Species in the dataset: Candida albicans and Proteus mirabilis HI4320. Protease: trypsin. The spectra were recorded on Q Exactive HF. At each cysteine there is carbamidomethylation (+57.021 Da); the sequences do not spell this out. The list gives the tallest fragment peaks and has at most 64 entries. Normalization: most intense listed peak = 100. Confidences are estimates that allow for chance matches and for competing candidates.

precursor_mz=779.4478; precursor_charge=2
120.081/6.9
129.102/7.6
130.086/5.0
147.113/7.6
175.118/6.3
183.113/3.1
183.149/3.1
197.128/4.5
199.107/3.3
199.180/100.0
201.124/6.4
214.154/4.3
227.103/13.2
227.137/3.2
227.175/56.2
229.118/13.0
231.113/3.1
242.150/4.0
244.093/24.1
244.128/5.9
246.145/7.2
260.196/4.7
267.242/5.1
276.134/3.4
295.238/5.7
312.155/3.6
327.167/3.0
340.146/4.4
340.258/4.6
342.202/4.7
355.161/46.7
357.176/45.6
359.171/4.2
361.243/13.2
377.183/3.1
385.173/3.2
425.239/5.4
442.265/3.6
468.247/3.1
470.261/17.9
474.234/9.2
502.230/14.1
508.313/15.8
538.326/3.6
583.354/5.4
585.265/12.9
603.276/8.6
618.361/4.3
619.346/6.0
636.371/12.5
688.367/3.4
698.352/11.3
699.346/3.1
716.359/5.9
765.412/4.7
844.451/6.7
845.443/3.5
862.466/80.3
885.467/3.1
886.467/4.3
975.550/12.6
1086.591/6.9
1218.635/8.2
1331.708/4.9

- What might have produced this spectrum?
  1. LIIDQLPEQFTLK: firm, 99%

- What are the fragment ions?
  147.113 = y1 +K; 260.196 = y2 +L; 361.243 = y3 +T; 508.313 = y4 +F; 636.371 = y5 +Q; 765.412 = y6 +E; 862.466 = y7 +P; 975.550 = y8 +L; 1218.635 = y10 +DQ; 1331.708 = y11 +I; 227.175 = b2 +LI; 340.258 = b3 +I; 129.102 = y1-H2O; 130.086 = y1-NH3; 618.361 = y5-H2O; 619.346 = y5-NH3; 844.451 = y7-H2O; 845.443 = y7-NH3; 1086.591 = y9-NH3; 199.180 = a2; 199.107 = int. PE-CO; 201.124 = int. ID-CO; 214.154 = int. QL-CO; 227.103 = int. PE; 229.118 = int. ID; 242.150 = int. QL; 244.093 = int. DQ; 276.134 = int. QF; 342.202 = int. IID; 355.161 = int. PEQ; 357.176 = int. IDQ; 359.171 = int. QFT-H2O; 377.183 = int. QFT; 468.247 = int. QLPE; 470.261 = int. IIDQ; 502.230 = int. PEQF; 603.276 = int. PEQFT; 716.359 = int. PEQFTL; 120.081 = imm F